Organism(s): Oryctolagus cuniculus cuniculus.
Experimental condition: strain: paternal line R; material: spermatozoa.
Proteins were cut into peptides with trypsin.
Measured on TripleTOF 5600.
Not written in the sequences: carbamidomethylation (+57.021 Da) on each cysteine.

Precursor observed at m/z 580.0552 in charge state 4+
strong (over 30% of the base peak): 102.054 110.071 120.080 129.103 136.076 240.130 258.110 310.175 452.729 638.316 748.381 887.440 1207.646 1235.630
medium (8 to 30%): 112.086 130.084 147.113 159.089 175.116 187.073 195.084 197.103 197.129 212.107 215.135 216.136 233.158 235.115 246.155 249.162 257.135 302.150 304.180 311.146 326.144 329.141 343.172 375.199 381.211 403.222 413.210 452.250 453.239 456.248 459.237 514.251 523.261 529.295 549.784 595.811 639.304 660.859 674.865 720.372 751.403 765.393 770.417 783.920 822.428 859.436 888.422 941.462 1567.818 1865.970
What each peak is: 147.113 is y1, 310.175 is y2, 381.211 is y3, 452.250 is y4, 638.316 is y6, 751.403 is y7, 822.428 is y8, 343.172 is b3, 456.248 is b4, 452.729 is b7++, 549.784 is b9++, 1235.630 is b10, 674.865 is b11++, 748.381 is b12++, 783.920 is b13++, 1865.970 is b16, 129.103 is y1-H2O, 130.084 is y1-NH3, 311.146 is y6-NH3++, 197.103 is b2-NH3, 326.144 is b3-NH3, 887.440 is b7-NH3, 187.073 is int. AD, 258.110 is int. ADA, 102.054 is immonium E, 110.071 is immonium H, 112.086 is immonium R-NH3, 120.080 is immonium F, 136.076 is immonium Y
Potential peptides: {"GRELYERPPHLFAIADAAYK": "firm"}
Theoretical neutral mass: 2316.2015 Da
Precursor error: -4.2 ppm
Explained intensity: 57%
Backbone bonds with an ion: 13 of 19
Protein match: Unconventional myosin-Id (MYO1D, G1SVB5)
Species: Oryctolagus cuniculus
Measured neutral mass: 2316.192 Da